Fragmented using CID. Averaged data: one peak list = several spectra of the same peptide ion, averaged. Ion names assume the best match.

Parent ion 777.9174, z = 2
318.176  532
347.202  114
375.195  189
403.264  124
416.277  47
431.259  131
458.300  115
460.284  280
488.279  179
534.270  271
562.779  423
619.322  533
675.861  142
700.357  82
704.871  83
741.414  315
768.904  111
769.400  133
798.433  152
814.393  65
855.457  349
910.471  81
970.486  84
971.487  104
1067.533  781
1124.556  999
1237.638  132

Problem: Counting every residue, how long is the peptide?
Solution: Length: 16 residues.

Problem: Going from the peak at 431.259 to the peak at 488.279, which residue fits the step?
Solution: The interval measures 57.020 and matches glycine (G), residue mass 57.021.

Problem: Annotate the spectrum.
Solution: 318.176 [b(3)], 403.264 [a(4)], 431.259 [b(4)], 458.300 [y(4)], 460.284 [a(5)], 488.279 [b(5)], 534.270 [y(11)²⁺], 562.779 [y(12)²⁺], 619.322 [y(13)²⁺], 675.861 [y(14)²⁺], 700.357 [b(7)], 741.414 [y(7)], 768.904 [parent-H2O²⁺], 769.400 [parent-NH3²⁺], 798.433 [y(8)], 814.393 [b(9)], 855.457 [y(9)], 970.486 [y(10)], 971.487 [y(10) iso1], 1067.533 [y(11)], 1124.556 [y(12)], 1237.638 [y(13)]

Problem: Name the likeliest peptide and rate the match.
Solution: FGILGPDGGPGEGLLR, 99%